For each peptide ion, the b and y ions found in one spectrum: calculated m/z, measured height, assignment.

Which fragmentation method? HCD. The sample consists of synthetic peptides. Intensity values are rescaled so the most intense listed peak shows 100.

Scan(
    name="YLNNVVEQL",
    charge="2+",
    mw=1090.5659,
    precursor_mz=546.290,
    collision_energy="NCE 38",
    mass_to_charge=[132.102, 260.160, 277.155, 391.198, 505.241, 604.309, 703.377],
    int=[100, 16, 23, 18, 40, 44, 8],
    assignment=["y1", "y2", "b2", "b3", "b4", "b5", "b6"]
)

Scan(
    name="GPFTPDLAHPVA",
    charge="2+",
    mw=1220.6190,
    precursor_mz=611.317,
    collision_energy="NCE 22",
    mass_to_charge=[155.081, 286.176, 302.150, 403.198, 410.222, 423.235, 460.745, 494.272, 517.259, 566.793, 582.806, 607.356, 615.277, 722.383, 728.361, 799.398, 819.436, 920.484, 936.457, 1067.552],
    int=[10, 9, 16, 49, 4, 2, 5, 3, 1, 11, 4, 3, 1, 2, 1, 1, 100, 22, 8, 12],
    assignment=["b2", "y3", "b3", "b4", "y8 2+", "y4", "y9 2+", "y5", "b10 2+", "b11 2+", "y11 2+", "y6", "b6", "y7", "b7", "b8", "y8", "y9", "b9", "y10"]
)

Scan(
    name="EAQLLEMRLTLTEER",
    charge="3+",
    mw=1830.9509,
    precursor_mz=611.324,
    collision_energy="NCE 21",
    mass_to_charge=[175.119, 201.087, 267.630, 304.162, 324.172, 329.146, 374.695, 433.204, 442.230, 486.253, 509.288, 534.252, 542.795, 555.314, 574.808, 593.318, 639.330, 647.336, 684.356, 695.872, 748.384, 752.414, 816.443, 851.961, 861.468],
    int=[1, 4, 1, 2, 2, 9, 2, 3, 5, 2, 8, 14, 1, 3, 31, 4, 100, 14, 1, 98, 6, 62, 28, 2, 3],
    assignment=["y1", "b2", "y4 2+", "y2", "y5 2+", "b3", "y6 2+", "y3", "b4", "b8 2+", "y8 2+", "y4", "b9 2+", "b5", "y9 2+", "b10 2+", "y10 2+", "y5", "b6", "y11 2+", "y6", "y12 2+", "y13 2+", "y14 2+", "y7"]
)

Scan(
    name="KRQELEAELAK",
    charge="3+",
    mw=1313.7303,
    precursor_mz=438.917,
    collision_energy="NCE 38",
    mass_to_charge=[147.113, 218.150, 271.656, 285.203, 328.198, 331.234, 392.719, 413.262, 428.238, 451.745, 460.277, 531.314, 542.305, 655.389, 784.431, 855.468, 902.483, 984.511],
    int=[100, 62, 11, 13, 6, 32, 8, 11, 11, 12, 8, 29, 37, 16, 17, 17, 16, 37],
    assignment=["y1", "y2", "b4 2+", "b2", "b5 2+", "y3", "b6 2+", "b3", "b7 2+", "y8 2+", "y4", "y5", "b4", "b5", "b6", "b7", "y8", "b8"]
)

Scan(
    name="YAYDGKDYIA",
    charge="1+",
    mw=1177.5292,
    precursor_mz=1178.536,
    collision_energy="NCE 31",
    mass_to_charge=[235.108, 398.171, 513.198, 813.341, 976.405, 1089.489],
    int=[73, 29, 40, 100, 63, 29],
    assignment=["b2", "b3", "b4", "b7", "b8", "b9"]
)

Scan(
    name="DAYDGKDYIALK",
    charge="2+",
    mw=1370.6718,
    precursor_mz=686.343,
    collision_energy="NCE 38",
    mass_to_charge=[147.113, 187.071, 260.197, 331.234, 350.135, 383.156, 425.755, 444.318, 454.266, 465.162, 511.779, 522.183, 593.311, 607.381, 628.830, 650.278, 722.408, 765.305, 850.503, 907.525, 928.368, 1022.552, 1041.452, 1112.490, 1185.615],
    int=[100, 41, 52, 48, 15, 1, 2, 18, 11, 6, 10, 3, 5, 16, 2, 16, 17, 21, 4, 15, 19, 17, 4, 2, 3],
    assignment=["y1", "b2", "y2", "y3", "b3", "b7 2+", "y7 2+", "y4", "y8 2+", "b4", "y9 2+", "b5", "y10 2+", "y5", "y11 2+", "b6", "y6", "b7", "y7", "y8", "b8", "y9", "b9", "b10", "y10"]
)